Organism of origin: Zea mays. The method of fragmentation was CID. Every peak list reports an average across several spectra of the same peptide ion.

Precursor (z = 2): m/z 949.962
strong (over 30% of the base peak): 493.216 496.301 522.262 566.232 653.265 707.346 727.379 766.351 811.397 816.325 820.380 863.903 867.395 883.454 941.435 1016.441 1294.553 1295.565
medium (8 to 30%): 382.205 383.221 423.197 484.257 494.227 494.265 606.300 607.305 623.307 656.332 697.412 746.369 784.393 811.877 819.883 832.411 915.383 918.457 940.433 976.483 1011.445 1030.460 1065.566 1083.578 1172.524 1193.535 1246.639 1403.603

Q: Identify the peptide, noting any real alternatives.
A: TAPLLC[Carbamidomethyl]AGVTVYSPM[Oxidation]M[Oxidation]R
Confidence: almost certain, 99%

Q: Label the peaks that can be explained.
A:
- 863.90: y15++
- 816.33: y6
- 653.27: y5
- 496.30: b5
- 883.45: b9
- 1016.44: y8
- 566.23: y4
- 941.44: p-NH3++
- 727.38: b7
- 1403.60: y12
- 383.22: b4
- 915.38: y7
- 784.39: b8
- 656.33: b6
- 1172.52: y10
- 1246.64: b12
- 1065.57: b11-H2O
- 484.26: PLLC[Carbamidomethyl] internal
- 1083.58: b11

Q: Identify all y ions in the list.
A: y4, y5, y6, y7, y8, y10, y12 and y15.

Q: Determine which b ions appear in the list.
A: b4, b5, b6, b7, b8, b9, b11 and b12.